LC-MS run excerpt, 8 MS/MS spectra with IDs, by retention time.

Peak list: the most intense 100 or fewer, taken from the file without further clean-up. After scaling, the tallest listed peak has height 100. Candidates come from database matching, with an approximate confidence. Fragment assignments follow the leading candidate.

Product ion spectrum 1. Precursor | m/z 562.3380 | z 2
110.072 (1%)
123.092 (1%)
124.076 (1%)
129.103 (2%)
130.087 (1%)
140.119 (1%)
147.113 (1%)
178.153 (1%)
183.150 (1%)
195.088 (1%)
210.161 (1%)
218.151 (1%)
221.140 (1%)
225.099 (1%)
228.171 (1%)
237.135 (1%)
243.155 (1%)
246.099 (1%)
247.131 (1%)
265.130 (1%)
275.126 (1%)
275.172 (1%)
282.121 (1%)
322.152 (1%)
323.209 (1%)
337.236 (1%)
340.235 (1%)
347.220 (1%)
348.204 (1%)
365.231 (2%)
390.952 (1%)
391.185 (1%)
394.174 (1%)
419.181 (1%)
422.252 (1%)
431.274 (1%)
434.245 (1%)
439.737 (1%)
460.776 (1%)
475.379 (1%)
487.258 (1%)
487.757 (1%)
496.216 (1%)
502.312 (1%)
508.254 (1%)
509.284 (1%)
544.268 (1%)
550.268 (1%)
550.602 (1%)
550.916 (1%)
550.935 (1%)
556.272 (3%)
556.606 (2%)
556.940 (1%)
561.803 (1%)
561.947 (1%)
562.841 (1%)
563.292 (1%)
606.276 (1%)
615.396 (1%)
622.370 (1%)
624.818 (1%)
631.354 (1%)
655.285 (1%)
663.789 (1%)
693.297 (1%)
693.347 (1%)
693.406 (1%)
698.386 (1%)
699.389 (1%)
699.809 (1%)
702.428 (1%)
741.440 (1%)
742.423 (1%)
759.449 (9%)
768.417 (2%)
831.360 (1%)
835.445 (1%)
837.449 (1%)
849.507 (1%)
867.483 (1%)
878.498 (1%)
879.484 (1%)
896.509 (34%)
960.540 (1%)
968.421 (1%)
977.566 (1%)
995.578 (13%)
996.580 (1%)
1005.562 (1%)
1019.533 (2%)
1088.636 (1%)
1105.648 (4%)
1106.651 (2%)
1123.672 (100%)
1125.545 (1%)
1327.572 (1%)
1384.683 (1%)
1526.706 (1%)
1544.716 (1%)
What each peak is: 147.113 [y1 +K] | 275.172 [y3 +AG] | 431.274 [y4 +R] | 502.312 [y5 +A] | 615.396 [y6 +L] | 702.428 [y7 +S] | 759.449 [y8 +G] | 896.509 [y9 +H] | 995.578 [y10 +V] | 228.171 [b2 +KV] | 365.231 [b3 +H] | 422.252 [b4 +G] | 509.284 [b5 +S] | 622.370 [b6 +L] | 693.406 [b7 +A] | 849.507 [b8 +R] | 460.776 [b9^2 +A] | 977.566 [b10 +G] | 129.103 [y1-H2O] | 130.087 [y1-NH3] | 741.440 [y8-H2O] | 742.423 [y8-NH3] | 878.498 [y9-H2O] | 879.484 [y9-NH3] | 210.161 [b2-H2O] | 347.220 [b3-H2O] | 348.204 [b3-NH3] | 960.540 [b10-NH3] | 337.236 [a3] | 1123.672 [prec] | 282.121 [internal-HGS] | 110.072 [immonium H] | 996.580 [y10 isotope]
Match: KVHGSLARAGK
Est. probability: 90%

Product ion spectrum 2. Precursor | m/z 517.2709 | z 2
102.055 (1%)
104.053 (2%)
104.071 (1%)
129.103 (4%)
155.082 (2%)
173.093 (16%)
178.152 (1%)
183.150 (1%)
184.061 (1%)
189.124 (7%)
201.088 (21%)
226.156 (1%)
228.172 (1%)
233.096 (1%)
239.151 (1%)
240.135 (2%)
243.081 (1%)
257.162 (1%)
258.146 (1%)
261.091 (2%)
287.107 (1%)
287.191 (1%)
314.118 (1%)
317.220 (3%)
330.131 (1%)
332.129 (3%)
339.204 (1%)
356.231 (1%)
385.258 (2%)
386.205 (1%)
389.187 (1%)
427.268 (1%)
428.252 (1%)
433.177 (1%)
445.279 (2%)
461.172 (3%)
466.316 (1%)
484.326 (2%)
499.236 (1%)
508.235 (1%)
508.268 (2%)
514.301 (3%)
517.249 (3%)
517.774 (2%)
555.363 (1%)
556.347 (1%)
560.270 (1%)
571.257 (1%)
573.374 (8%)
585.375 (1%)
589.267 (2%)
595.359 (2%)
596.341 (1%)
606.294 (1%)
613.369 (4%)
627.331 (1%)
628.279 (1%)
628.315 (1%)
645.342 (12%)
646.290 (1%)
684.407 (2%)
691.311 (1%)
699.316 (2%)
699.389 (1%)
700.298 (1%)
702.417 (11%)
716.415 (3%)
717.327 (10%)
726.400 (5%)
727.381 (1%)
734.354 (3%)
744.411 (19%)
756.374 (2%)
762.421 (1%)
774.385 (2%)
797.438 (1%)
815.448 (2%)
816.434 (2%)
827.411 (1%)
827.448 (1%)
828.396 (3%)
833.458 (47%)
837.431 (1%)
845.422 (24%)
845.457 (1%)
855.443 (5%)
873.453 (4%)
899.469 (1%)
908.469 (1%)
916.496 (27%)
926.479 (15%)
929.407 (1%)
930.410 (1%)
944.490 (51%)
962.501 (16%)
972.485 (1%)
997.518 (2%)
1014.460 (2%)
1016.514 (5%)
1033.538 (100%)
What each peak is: 189.124 [y2 +VA] | 317.220 [y3 +K] | 445.279 [y4 +Q] | 573.374 [y5 +K] | 287.191 [y5^2] | 702.417 [y6 +E] | 833.458 [y7 +M] | 962.501 [y8 +E] | 201.088 [b2 +AE] | 332.129 [b3 +M] | 461.172 [b4 +E] | 589.267 [b5 +K] | 717.327 [b6 +Q] | 845.422 [b7 +K] | 944.490 [b8 +V] | 427.268 [y4-H2O] | 428.252 [y4-NH3] | 556.347 [y5-NH3] | 684.407 [y6-H2O] | 815.448 [y7-H2O] | 816.434 [y7-NH3] | 314.118 [b3-H2O] | 571.257 [b5-H2O] | 699.316 [b6-H2O] | 700.298 [b6-NH3] | 827.411 [b7-H2O] | 828.396 [b7-NH3] | 926.479 [b8-H2O] | 173.093 [a2] | 433.177 [a4] | 916.496 [a8] | 508.268 [prec-H2O^2] | 1033.538 [prec] | 228.172 [internal-KV] | 233.096 [internal-EM-CO] | 240.135 [internal-EK-H2O] | 243.081 [internal-EM-H2O] | 257.162 [internal-KQ] | 258.146 [internal-EK] | 261.091 [internal-EM] | 356.231 [internal-QKV] | 385.258 [internal-KQK] | 386.205 [internal-EKQ] | 389.187 [internal-MEK] | 484.326 [internal-KQKV] | 514.301 [internal-EKQK] | 517.249 [internal-MEKQ] | 102.055 [immonium E] | 104.053 [immonium M]
Match: AEMEKQKVA
Est. probability: 99%

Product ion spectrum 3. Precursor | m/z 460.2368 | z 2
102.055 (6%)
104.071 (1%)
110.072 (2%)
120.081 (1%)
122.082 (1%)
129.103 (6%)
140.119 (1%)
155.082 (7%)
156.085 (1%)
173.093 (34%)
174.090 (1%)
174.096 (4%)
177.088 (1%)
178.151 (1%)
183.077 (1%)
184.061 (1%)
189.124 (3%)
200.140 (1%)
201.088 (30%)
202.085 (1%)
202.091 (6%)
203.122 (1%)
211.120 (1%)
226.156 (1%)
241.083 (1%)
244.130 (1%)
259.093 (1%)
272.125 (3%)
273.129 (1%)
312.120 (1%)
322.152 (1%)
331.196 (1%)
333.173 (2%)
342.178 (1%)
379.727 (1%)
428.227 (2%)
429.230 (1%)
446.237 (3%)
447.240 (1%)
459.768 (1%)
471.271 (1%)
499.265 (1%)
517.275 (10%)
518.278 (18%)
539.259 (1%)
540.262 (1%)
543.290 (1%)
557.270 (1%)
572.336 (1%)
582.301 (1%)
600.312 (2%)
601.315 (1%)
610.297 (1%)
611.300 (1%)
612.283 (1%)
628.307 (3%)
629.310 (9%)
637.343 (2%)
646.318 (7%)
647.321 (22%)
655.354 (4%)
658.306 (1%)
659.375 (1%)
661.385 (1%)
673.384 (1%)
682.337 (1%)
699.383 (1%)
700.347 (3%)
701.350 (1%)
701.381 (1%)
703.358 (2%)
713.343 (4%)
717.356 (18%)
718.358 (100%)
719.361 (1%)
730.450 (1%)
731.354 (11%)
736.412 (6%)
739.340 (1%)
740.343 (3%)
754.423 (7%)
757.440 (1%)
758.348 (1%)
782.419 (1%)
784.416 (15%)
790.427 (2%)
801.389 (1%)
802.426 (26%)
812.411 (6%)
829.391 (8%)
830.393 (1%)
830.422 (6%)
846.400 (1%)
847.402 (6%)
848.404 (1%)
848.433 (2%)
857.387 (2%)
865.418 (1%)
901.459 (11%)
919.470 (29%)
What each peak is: 189.124 [y2 +VA] | 661.385 [y6] | 331.196 [y6^2] | 790.427 [y7 +E] | 259.093 [b2 +EE] | 543.290 [b4 +RK] | 600.312 [b5 +G] | 731.354 [b6 +M] | 830.422 [b7 +V] | 241.083 [b2-H2O] | 582.301 [b5-H2O] | 713.343 [b6-H2O] | 812.411 [b7-H2O] | 102.055 [a1] | 703.358 [a6] | 802.426 [a7] | 919.470 [prec] | 601.315 [b5 isotope]
Match: EERKGMVA
Est. probability: 90%

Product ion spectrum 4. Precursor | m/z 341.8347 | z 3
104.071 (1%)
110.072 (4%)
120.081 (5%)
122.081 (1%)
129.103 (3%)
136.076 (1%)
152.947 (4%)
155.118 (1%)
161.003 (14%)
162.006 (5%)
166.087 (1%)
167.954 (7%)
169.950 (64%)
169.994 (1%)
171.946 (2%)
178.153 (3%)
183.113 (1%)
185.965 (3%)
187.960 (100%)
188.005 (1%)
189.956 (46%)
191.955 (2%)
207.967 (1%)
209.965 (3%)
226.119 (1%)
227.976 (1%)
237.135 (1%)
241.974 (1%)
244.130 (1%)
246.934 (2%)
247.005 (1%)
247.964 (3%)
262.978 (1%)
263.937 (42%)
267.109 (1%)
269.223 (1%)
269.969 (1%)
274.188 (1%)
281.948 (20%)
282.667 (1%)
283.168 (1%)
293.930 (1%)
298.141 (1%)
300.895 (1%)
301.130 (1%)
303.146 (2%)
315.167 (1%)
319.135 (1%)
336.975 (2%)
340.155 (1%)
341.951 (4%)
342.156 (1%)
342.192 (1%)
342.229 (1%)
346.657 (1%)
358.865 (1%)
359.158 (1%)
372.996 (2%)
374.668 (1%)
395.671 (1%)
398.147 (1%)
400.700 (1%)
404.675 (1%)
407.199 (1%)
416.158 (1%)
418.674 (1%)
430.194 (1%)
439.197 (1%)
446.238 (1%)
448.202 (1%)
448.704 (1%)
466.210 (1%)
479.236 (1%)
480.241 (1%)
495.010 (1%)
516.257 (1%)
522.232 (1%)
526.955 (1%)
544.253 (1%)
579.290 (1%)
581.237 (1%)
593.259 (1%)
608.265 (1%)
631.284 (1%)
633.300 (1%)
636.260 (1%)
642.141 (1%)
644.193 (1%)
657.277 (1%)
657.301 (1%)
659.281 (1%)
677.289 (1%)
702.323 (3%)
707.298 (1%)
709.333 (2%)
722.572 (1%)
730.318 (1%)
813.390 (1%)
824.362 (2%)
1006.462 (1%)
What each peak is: 166.087 [y1 +F] | 303.146 [y2 +H] | 466.210 [y3 +Y] | 581.237 [y4 +D] | 709.333 [y5 +K] | 824.362 [y6 +D] | 448.202 [y7^2 +A] | 315.167 [b3 +KAD] | 346.657 [y5-NH3^2] | 439.197 [y7-H2O^2] | 183.113 [b2-NH3] | 298.141 [b3-NH3] | 110.072 [immonium H] | 120.081 [immonium F] | 136.076 [immonium Y]
Match: KADKDYHF
Est. probability: 90%

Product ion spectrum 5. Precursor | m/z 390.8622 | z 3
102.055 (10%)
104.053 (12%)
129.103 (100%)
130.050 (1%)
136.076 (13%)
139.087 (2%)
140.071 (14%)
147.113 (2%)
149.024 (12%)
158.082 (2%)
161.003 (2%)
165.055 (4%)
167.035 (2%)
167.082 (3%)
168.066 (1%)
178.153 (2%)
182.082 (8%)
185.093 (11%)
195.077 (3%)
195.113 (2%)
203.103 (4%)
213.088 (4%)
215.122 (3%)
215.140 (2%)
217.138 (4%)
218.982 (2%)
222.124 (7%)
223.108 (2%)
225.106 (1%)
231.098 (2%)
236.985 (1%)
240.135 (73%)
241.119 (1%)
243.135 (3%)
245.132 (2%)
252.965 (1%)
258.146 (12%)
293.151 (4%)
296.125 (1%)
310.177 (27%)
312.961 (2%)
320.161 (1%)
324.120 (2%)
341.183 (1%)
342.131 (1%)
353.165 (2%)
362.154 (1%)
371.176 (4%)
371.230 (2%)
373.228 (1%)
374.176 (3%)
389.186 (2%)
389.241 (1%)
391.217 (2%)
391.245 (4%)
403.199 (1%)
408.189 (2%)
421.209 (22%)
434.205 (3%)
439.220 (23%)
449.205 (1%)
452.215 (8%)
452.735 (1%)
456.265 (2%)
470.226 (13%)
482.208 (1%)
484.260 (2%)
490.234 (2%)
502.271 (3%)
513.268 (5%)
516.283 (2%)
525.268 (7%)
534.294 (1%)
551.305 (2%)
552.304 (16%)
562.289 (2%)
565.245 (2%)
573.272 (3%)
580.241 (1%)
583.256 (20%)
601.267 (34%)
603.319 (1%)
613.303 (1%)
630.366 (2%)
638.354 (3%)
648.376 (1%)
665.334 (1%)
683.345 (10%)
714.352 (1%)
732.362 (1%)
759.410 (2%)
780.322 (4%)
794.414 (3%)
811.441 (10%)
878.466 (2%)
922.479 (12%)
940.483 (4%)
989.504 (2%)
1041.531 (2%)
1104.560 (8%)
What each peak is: 182.082 [y1 +Y] | 310.177 [y2 +K] | 439.220 [y3 +E] | 552.304 [y4 +I] | 683.345 [y5 +M] | 811.441 [y6 +K] | 940.483 [y7 +E] | 1041.531 [y8 +T] | 231.098 [b2 +ET] | 732.362 [b6] | 989.504 [b8 +EK] | 293.151 [y2-NH3] | 421.209 [y3-H2O] | 534.294 [y4-H2O] | 665.334 [y5-H2O] | 794.414 [y6-NH3] | 922.479 [y7-H2O] | 213.088 [b2-H2O] | 342.131 [b3-H2O] | 470.226 [b4-H2O] | 601.267 [b5-H2O] | 714.352 [b6-H2O] | 102.055 [a1] | 203.103 [a2] | 371.176 [internal-EKM-H2O] | 371.230 [internal-IEK] | 373.228 [internal-KMI] | 374.176 [internal-MIE] | 389.186 [internal-EKM] | 490.234 [internal-TEKM] | 502.271 [internal-EKMI] | 104.053 [immonium M] | 136.076 [immonium Y]
Match: ETEKMIEKY
Est. probability: 90%

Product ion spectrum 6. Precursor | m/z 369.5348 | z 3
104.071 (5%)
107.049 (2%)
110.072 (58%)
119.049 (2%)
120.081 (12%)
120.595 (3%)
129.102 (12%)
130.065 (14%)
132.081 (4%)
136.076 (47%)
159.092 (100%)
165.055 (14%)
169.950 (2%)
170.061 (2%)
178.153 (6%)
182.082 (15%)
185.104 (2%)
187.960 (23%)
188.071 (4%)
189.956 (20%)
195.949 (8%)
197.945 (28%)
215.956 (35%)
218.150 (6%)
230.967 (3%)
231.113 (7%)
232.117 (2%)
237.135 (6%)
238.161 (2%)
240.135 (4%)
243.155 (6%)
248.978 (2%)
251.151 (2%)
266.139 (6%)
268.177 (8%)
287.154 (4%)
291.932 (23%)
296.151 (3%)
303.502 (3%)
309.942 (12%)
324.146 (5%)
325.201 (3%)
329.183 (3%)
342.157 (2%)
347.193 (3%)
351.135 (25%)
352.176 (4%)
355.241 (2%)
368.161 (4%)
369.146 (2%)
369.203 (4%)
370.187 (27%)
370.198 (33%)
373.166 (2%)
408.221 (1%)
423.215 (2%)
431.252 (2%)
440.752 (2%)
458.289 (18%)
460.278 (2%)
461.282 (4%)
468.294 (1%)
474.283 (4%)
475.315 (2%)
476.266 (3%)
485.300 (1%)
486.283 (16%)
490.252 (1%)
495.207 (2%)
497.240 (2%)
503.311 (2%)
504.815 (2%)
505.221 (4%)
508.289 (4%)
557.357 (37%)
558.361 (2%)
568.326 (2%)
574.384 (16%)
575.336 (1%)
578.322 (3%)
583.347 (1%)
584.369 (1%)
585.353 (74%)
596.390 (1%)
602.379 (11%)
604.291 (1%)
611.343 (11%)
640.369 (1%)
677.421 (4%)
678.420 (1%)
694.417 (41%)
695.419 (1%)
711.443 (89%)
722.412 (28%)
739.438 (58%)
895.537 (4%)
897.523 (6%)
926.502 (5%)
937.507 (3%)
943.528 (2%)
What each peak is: 182.082 [y1 +Y] | 505.221 [y3 +HW] | 604.291 [y4 +V] | 503.311 [b4] | 602.379 [b5 +V] | 739.438 [b6 +H] | 268.177 [b2-NH3] | 485.300 [b4-H2O] | 486.283 [b4-NH3] | 243.155 [b4-H2O^2] | 584.369 [b5-H2O] | 585.353 [b5-NH3] | 722.412 [b6-NH3] | 475.315 [a4] | 574.384 [a5] | 711.443 [a6] | 237.135 [internal-VH] | 296.151 [internal-HW-CO] | 324.146 [internal-HW] | 423.215 [internal-VHW] | 474.283 [internal-RAFV] | 110.072 [immonium H] | 120.081 [immonium F] | 136.076 [immonium Y] | 159.092 [immonium W]
Match: KRAFVHWY
Est. probability: 98%

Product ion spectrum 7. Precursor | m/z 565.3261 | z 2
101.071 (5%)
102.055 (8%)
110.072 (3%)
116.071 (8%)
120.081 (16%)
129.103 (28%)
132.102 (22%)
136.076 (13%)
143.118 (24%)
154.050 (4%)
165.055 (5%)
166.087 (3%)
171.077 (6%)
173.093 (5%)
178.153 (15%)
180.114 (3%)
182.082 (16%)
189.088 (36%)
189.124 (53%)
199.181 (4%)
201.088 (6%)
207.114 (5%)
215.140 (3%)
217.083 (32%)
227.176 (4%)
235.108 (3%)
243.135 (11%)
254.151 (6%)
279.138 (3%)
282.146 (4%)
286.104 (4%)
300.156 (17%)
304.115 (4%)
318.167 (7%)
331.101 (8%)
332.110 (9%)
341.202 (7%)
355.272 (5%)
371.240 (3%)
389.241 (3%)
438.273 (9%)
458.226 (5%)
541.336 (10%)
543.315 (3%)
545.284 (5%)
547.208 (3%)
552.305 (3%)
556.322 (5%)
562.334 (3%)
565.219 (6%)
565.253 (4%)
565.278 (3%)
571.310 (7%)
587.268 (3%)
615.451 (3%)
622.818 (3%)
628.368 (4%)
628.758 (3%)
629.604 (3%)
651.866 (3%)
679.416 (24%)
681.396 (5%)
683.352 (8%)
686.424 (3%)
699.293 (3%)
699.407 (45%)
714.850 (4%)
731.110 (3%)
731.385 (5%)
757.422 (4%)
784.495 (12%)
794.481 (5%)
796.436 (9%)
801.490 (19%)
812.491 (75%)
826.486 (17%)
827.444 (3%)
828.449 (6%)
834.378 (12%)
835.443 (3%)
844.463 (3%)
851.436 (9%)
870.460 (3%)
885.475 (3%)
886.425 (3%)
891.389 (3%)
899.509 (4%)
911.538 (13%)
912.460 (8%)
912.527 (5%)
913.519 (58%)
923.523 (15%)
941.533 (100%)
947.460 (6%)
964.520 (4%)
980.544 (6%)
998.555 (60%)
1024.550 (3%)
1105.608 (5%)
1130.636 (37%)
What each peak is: 132.102 [y1 +I] | 189.124 [y2 +G] | 318.167 [y3 +E] | 355.272 [b3 +KLL] | 541.336 [b5 +GE] | 628.368 [b6 +S] | 699.407 [b7 +A] | 812.491 [b8 +L] | 941.533 [b9 +E] | 998.555 [b10 +G] | 300.156 [y3-H2O] | 571.310 [y6-H2O] | 870.460 [y9-H2O] | 681.396 [b7-H2O] | 341.202 [b7-H2O^2] | 794.481 [b8-H2O] | 923.523 [b9-H2O] | 980.544 [b10-H2O] | 784.495 [a8] | 556.322 [prec-H2O^2] | 189.088 [internal-ES-CO] | 199.181 [internal-LL-CO] | 215.140 [internal-LE-CO] | 217.083 [internal-ES] | 227.176 [internal-LL] | 243.135 [internal-LE] | 102.055 [immonium E]
Match: KLLGESALEGI
Est. probability: 99%

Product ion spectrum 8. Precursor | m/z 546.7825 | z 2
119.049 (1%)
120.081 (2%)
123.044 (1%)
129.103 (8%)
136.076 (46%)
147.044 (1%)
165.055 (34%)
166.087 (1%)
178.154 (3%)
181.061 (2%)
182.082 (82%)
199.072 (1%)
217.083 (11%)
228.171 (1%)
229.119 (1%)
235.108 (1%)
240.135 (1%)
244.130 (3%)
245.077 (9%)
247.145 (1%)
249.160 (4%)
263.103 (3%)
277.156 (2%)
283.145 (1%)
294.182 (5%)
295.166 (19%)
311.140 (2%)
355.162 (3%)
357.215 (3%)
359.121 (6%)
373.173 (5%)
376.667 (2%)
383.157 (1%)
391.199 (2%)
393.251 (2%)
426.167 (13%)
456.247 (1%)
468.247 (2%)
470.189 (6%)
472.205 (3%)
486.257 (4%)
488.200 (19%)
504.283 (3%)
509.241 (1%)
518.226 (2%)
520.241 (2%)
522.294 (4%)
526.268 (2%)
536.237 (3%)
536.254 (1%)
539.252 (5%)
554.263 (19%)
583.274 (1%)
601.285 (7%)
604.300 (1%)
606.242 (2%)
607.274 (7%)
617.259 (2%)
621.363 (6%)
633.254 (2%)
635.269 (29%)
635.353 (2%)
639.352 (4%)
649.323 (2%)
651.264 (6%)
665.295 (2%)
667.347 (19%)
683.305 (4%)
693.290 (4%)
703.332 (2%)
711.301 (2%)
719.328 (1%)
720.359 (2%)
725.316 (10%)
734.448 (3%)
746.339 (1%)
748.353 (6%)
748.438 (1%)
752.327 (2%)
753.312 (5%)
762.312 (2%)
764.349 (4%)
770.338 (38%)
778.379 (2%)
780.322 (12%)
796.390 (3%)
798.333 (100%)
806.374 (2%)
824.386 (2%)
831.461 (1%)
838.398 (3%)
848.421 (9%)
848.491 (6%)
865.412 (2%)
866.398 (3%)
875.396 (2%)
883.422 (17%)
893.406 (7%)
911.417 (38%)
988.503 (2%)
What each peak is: 166.087 [y1 +F] | 294.182 [y2 +K] | 393.251 [y3 +V] | 522.294 [y4 +E] | 621.363 [y5 +V] | 734.448 [y6 +L] | 848.491 [y7 +N] | 245.077 [b2 +DE] | 359.121 [b3 +N] | 472.205 [b4 +L] | 277.156 [y2-NH3] | 504.283 [y4-H2O] | 831.461 [y7-NH3] | 217.083 [a2] | 120.081 [immonium F]
Match: DENLVEVKF
Est. probability: 90%

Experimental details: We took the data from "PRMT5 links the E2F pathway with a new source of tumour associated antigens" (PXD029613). Sample from Homo sapiens. Sample details: strain: HCT116; material: colon cancer cells. These peptides were analyzed without prior protease digestion. What were the spectra measured on? Orbitrap Fusion Lumos.